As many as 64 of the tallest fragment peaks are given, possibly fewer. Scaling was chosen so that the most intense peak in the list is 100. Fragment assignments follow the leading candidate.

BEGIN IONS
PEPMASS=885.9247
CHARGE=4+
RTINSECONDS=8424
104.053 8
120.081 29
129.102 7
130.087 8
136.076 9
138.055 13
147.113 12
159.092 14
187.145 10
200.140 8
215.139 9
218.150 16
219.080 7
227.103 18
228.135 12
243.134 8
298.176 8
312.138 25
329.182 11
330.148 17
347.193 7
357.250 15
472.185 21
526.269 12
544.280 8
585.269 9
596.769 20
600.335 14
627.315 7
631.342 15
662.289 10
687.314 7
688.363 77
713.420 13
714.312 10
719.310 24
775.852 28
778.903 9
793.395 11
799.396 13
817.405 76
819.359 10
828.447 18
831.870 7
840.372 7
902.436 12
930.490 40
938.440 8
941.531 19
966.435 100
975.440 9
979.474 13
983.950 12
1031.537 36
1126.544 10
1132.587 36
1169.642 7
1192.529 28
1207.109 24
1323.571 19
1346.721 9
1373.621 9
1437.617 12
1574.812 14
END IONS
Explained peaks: 104.053 [imm(M)]; 120.081 [imm(F)]; 129.102 [y1-H2O]; 130.087 [y1-NH3]; 147.113 [y1]; 187.145 [int TL-CO]; 200.140 [y2-H2O]; 215.139 [int TL]; 218.150 [y2]; 219.080 [b2]; 227.103 [int PE]; 228.135 [int NL]; 243.134 [int LE]; 298.176 [int VTP]; 312.138 [int TPM-H2O]; 329.182 [y3-H2O]; 330.148 [int TPM]; 347.193 [y3]; 472.185 [int PEMN]; 544.280 [int PMTLT]; 585.269 [int PEMNL]; 596.769 [b10^2]; 631.342 [y6]; 662.289 [b11^2]; 688.363 [y7]; 714.312 [int PEMNLE]; 719.310 [b12^2]; 775.852 [b13^2]; 778.903 [y15-H2O^2]; 799.396 [y8-H2O]; 817.405 [y8]; 840.372 [b14^2]; 902.436 [b8-CH4SO]; 930.490 [y9]; 938.440 [a8]; 966.435 [b8]; 975.440 [b17-NH3^2]; 983.950 [b17^2]; 1031.537 [y10]; 1132.587 [y11]; 1192.529 [b10]; 1323.571 [b11]; 1346.721 [y13]; 1373.621 [b12-CH4SO]; 1437.617 [b12]; 1574.812 [y15]
Possible peptides:
1. AM[Oxidation]TVDREFPEMNLESVTPMTLTTLEGGNLEAK | 0.90
Mods: oxidation on M2 | Elemental formula: C150H246N38O54S3 | Mass error: -3.9 ppm | Share of listed intensity explained: 80% | Protein's organism: Homo sapiens | Stretches of unproven order: A1-M2, T3-F8, P9-E10, S15-T17, P18-M19, T20-L21, G27-L29

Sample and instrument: This one is from Homo sapiens. Recorded for this sample: material: stimulated saliva; extract: LysC and trypsin digest; method: nano-LC C18 reversed phase, Q Exactive HF, top12 DDA HCD. Digestion enzyme: trypsin. Acquired with HCD fragmentation.